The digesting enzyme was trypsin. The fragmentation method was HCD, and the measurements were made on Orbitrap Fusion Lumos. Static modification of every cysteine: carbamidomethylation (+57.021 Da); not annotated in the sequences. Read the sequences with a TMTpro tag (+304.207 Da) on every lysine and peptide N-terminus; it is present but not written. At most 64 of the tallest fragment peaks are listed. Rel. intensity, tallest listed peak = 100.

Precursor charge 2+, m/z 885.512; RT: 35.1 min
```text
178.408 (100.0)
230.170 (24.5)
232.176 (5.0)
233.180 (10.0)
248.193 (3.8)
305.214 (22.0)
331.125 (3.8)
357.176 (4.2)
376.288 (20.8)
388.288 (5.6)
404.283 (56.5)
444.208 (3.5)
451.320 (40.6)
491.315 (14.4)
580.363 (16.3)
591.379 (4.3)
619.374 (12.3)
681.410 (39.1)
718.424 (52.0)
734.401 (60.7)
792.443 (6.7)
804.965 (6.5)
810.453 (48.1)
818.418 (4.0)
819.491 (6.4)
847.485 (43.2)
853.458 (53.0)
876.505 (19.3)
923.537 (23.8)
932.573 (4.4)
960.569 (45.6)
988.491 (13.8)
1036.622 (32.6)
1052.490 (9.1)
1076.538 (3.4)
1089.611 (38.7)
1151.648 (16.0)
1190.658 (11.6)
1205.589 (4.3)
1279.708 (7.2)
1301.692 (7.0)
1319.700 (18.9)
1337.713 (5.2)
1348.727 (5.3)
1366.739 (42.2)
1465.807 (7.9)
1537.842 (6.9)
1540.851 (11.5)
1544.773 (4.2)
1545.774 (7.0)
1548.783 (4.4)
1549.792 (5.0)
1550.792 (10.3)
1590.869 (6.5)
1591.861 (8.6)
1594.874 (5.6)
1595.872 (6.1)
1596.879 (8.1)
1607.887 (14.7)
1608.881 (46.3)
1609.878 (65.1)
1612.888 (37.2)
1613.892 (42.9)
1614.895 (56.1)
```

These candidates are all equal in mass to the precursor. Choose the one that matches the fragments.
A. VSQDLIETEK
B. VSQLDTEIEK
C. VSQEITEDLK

VSQDLIETEK, labeled A. Ion matches (b and y): 18 for A, 12 for B and 8 for C.

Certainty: secure, 99%
Fragment ions: 305.214 -> cleaved tag, 331.125 -> internal SQD, 357.176 -> internal QDL, 376.288 -> a1+, 404.283 -> b1+, 444.208 -> internal SQDL, 451.320 -> y1+, 491.315 -> b2+, 580.363 -> y2+, 591.379 -> a3+, 619.374 -> b3+, 681.410 -> y3+, 734.401 -> b4+, 792.443 -> y4-H2O+, 810.453 -> y4+, 819.491 -> a5+, 847.485 -> b5+, 876.505 -> parent-H2O++, 923.537 -> y5+, 932.573 -> a6+, 960.569 -> b6+, 1036.622 -> y6+, 1089.611 -> b7+, 1151.648 -> y7+, 1190.658 -> b8+, 1279.708 -> y8+, 1301.692 -> b9-H2O+, 1319.700 -> b9+, 1348.727 -> y9-H2O+, 1366.739 -> y9+